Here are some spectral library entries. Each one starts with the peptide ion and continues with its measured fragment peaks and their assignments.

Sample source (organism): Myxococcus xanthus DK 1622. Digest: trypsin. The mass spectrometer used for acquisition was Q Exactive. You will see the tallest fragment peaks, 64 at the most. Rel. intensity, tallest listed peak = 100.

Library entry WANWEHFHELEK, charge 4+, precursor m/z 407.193
115.055	3	?
120.081	14	F immonium
127.086	3	?
129.102	21	y1-H2O
130.065	32	?
130.086	20	y1-NH3
132.081	42	?
141.066	9	?
142.065	5	?
144.081	4	?
147.113	22	y1
155.081	8	?
158.094	4	?
159.092	96	W immonium
169.061	6	?
170.060	100	?
175.119	9	?
186.088	5	?
197.128	5	?
199.181	13	?
213.103	3	?
215.140	4	?
227.175	5	?
240.134	4	?
241.096	4	?
243.134	4	?
244.165	2	?
249.099	4	?
257.140	5	?
258.145	14	y2-H2O
267.109	6	?
268.108	3	?
273.135	4	?
276.156	6	y2
285.135	7	?
328.174	3	y5++
341.161	5	?
345.226	3	?
355.146	3	?
389.240	7	y3
404.182	3	?
414.178	5	internal-EHF
439.195	3	?
453.193	3	?
470.238	14	y7++
472.251	30	?
474.266	5	?
509.242	3	?
518.284	6	y4
525.754	6	y8-H2O++
532.230	4	?
534.759	4	y8++
551.237	3	internal-EHFH
587.351	19	?
627.796	5	y9++
655.342	7	y5
658.330	5	?
676.309	4	y10-NH3++
685.331	3	?
700.440	3	?
715.353	16	?
793.362	3	?
802.407	7	y6
939.464	3	y7
Confidence in the match: 99%